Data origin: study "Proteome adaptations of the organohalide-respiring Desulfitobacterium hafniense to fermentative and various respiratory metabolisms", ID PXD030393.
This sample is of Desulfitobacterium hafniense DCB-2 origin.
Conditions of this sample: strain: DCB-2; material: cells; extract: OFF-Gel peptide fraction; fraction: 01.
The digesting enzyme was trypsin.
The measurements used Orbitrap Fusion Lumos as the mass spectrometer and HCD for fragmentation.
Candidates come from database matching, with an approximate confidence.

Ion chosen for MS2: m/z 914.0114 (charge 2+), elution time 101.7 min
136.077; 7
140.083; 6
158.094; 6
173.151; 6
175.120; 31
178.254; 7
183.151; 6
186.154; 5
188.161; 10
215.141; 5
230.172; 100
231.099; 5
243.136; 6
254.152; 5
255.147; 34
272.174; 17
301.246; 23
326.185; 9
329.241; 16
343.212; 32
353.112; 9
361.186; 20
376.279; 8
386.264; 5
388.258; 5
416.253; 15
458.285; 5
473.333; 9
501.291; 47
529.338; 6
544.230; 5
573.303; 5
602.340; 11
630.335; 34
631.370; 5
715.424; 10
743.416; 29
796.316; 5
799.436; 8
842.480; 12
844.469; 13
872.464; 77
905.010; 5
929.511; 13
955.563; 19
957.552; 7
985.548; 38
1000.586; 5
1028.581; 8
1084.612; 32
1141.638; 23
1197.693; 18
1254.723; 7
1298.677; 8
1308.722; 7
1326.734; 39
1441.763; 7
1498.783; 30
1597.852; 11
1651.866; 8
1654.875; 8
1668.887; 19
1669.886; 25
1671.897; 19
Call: [TMT6plex]-VGDEIEIVGLTEAPR (confident, 99%)
Mods: a TMT 6/10/11-plex tag on the N-terminus
Molecular formula: C77[13C]4H136N19[15N]O27
Theoretical neutral mass: 1825.9988 Da
Error: +5.1 ppm
Share of listed intensity explained: 73%
Backbone bonds with an ion: 13 of 14
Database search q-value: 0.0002
From protein: Elongation factor Tu (tuf, B8G1W4)
Neutral mass: 1826.008 Da
Order taken from the database: T11-E12
Peaks accounted for:
* 175.120 = y1
* 272.174 = y2
* 343.212 = y3
* 573.303 = y5
* 842.480 = y8
* 955.563 = y9
* 1197.693 = y11
* 1326.734 = y12
* 1441.763 = y13
* 1498.783 = y14
* 329.241 = b1
* 386.264 = b2
* 501.291 = b3
* 630.335 = b4
* 743.416 = b5
* 872.464 = b6
* 985.548 = b7
* 1084.612 = b8
* 1141.638 = b9
* 1254.723 = b10
* 158.094 = y1-NH3
* 255.147 = y2-NH3
* 326.185 = y3-NH3
* 1308.722 = y12-H2O
* 301.246 = a1
* 602.340 = a4
* 715.424 = a5
* 844.469 = a6
* 957.552 = a7
* 905.010 = precursor-H2O²⁺
* 215.141 = int(LT)
* 231.099 = int(TE)
* 243.136 = int(EI)
* 230.172 = cleaved tag